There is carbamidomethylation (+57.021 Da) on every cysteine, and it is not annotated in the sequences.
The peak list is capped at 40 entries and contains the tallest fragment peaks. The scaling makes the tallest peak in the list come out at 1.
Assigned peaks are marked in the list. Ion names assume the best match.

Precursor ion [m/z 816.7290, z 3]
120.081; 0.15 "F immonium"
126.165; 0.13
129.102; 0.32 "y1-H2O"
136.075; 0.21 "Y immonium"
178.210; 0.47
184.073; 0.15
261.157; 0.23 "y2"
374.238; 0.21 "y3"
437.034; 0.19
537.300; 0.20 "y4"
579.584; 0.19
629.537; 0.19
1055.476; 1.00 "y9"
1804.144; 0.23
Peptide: FTKPLEGIQSEYGMNTDYLNK, toss-up
Precursor neutral mass: 2447.165 Da

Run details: The study's record names Spodoptera frugiperda and Trichoplusia ni. Experimental condition: strain: High Five; material: cells; extract: tryptic peptides, high pH reversed-phase prefractionated; method: MaxQuant Andromeda peak list, HCD FTMS. Protease for the digest: trypsin. Multiply charged fragments may be listed at their singly charged m/z, since the data were charge-deconvoluted.